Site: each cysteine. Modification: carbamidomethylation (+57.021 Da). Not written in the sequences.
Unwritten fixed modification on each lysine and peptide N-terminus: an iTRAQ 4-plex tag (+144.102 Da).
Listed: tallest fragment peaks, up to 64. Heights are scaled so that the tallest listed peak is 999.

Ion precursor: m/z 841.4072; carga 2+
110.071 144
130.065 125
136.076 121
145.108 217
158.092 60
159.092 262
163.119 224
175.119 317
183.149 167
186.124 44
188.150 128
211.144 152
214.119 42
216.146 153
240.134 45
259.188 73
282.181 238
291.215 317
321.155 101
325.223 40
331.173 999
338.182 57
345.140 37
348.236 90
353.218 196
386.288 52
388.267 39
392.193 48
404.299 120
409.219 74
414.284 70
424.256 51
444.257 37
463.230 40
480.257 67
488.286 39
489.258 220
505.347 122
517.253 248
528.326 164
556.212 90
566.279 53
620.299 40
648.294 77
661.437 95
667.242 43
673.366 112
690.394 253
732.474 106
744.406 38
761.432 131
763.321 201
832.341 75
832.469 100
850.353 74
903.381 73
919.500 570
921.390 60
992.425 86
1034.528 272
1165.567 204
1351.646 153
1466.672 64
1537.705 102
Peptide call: ADWMDSAAPLAAYR
Probability: 0.99
Modifications: only the fixed ones
Chemical formula: C72[13C]3H112N19[15N]O22S
Precursor mass error: -3.2 ppm
Bonds covered: 12 of 13
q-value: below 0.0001
Observed mass: 1680.800 Da
Stretches of unproven order: P9-L10
Explained peaks: 331.17 (b2) | 919.50 (y9) | 175.12 (y1) | 1034.53 (y10) | 159.09 (imm(W)) | 690.39 (y6) | 517.25 (b3) | 282.18 (internal APL) | 489.26 (a3) | 145.11 (cleaved tag) | 1165.57 (y11) | 763.32 (b5) | 353.22 (internal AAPL) | 183.15 (internal PL-CO) | 1351.65 (y12) | 216.15 (b1) | 211.14 (internal PL) | 761.43 (y7) | 188.15 (a1) | 136.08 (imm(Y)) | 673.37 (y6-NH3) | 321.16 (y2-NH3) | 832.47 (y8) | 992.43 (b8) | 648.29 (b4) | 832.34 (b6-H2O) | 850.35 (b6) | 409.22 (y3) | 903.38 (b7-H2O) | 480.26 (y4) | 1466.67 (y13) | 158.09 (y1-NH3) | 921.39 (b7) | 338.18 (y2) | 392.19 (y3-NH3) | 240.13 (internal AAP) | 463.23 (y4-NH3) | 620.30 (a4) | 744.41 (y7-NH3) | 345.14 (internal DSAA)

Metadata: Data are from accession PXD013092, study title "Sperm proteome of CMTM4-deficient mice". Source organism: Mus musculus. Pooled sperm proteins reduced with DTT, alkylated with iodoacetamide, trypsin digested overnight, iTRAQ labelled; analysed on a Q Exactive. Recorded for this sample: material: sperm; itraq mix: Cmtm4 knockout and wild type. Peptides were generated by digestion with trypsin. Measured on Q Exactive.